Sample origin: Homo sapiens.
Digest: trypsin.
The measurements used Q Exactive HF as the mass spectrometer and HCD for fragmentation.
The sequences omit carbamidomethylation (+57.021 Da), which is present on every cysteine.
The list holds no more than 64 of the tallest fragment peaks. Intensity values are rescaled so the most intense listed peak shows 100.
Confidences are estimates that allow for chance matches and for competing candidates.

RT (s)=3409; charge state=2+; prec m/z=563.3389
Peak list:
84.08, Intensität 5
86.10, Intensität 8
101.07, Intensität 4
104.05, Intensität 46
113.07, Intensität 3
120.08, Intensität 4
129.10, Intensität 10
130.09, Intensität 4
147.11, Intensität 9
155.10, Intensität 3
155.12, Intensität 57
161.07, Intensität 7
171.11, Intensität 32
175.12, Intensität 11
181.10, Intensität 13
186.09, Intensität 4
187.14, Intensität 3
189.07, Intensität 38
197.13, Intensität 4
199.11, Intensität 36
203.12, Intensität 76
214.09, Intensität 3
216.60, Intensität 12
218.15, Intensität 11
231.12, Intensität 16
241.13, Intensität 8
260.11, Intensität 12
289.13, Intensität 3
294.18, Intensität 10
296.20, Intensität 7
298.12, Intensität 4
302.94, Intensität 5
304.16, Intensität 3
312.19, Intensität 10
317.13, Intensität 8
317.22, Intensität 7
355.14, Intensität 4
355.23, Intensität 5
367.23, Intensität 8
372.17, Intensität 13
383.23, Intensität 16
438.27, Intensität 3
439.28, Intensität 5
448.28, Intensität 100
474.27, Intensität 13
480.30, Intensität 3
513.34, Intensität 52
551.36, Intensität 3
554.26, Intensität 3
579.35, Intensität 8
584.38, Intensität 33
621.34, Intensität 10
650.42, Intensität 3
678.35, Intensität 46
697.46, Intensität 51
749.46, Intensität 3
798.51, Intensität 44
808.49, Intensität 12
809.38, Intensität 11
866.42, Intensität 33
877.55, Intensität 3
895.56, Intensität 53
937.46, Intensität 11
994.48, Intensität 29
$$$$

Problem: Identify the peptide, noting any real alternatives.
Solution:
* VMPTLAPVVAK: 99%

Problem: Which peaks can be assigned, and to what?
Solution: 84.08 [immonium K-17]; 86.10 [immonium L/I]; 104.05 [immonium M]; 129.10 [y1-18]; 130.09 [y1-17]; 147.11 [y1]; 171.11 [int VA]; 181.10 [int PT-18]; 197.13 [int PV]; 199.11 [int PT]; 203.12 [a2]; 218.15 [y2]; 231.12 [b2]; 294.18 [int PTL-18]; 296.20 [int PVV]; 312.19 [int PTL]; 317.22 [y3]; 367.23 [int APVV]; 383.23 [int PTLA]; 439.28 [y9-18^2+]; 448.28 [y9^2+]; 513.34 [y5]; 584.38 [y6]; 697.46 [y7]; 798.51 [y8]; 877.55 [y9-18]; 895.56 [y9]
Probably mixed in: MGAGMGFGLER [z=2] - 175.12 [y1]; 189.07 [b2]; 260.11 [b3]; 304.16 [y2]; 317.13 [b4]; 474.27 [y4]; 621.34 [y5]; 866.42 [y8]; 937.46 [y9]; 994.48 [y10]